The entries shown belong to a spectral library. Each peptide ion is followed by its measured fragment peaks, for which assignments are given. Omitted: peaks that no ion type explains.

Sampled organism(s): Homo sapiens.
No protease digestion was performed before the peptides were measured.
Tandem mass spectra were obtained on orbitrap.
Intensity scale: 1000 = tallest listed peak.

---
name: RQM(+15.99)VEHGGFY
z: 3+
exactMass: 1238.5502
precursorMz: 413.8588
mzs: [136.076, 911.422, 660.314, 182.082, 110.072, 120.081, 854.389, 797.374, 596.315, 1239.555, 847.417, 531.269, 252.111, 399.183, 195.088, 733.371, 102.056, 112.087]
intensities: [1000, 427, 281, 273, 270, 210, 148, 120, 117, 102, 94, 35, 33, 25, 22, 20, 16, 13]
annotation: ["imm. Y", "b8", "b5", "y1", "imm. H", "imm. F", "b7", "b6", "b5-CH4SO", "prec", "b8-CH4SO", "b4", "internal-HGG", "b6(2+)", "internal-HG", "b6-CH4SO", "imm. E", "imm. R-NH3"]
ID confidence: high

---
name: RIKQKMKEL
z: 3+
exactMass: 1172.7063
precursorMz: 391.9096
mzs: [86.097, 1173.715, 84.081, 1024.608, 398.289, 132.102, 913.578, 526.346, 84.045, 785.481, 243.135, 270.193, 648.376, 767.465, 509.322, 520.281, 101.072, 242.198, 654.441, 386.237, 102.056, 327.725, 112.087, 389.187, 319.211, 104.053, 757.485, 385.905, 508.333, 896.550, 498.352, 758.421, 381.261, 371.174, 101.108, 388.241, 384.734, 253.164, 254.673, 637.413, 127.086]
intensities: [1000, 851, 643, 405, 354, 349, 278, 172, 164, 147, 143, 142, 126, 107, 102, 98, 96, 86, 75, 73, 61, 56, 50, 49, 39, 39, 38, 37, 37, 35, 34, 32, 30, 28, 27, 25, 21, 16, 15, 14, 14]
annotation: ["imm. L/I", "prec", "imm. K-NH3", "b8-H2O", "b3", "y1", "b7", "b4", "imm. E-H2O", "b6", "y2-H2O", "b2", "y5", "b6-H2O", "b4-NH3", "y4", "imm. Q", "a2", "b5", "prec-NH3(3+)", "imm. E", "b5(2+)", "imm. R-NH3", "internal-MKE", "b5-NH3(2+)", "imm. M", "a6", "prec-H2O(3+)", "b4-H2O", "b7-NH3", "a4", "y6-H2O", "b3-NH3", "internal-MKE-H2O", "imm. K", "internal-KMK", "b6-NH3(2+)", "b2-NH3", "b4-H2O(2+)", "b5-NH3", "b2-NH3(2+)"]
ID confidence: high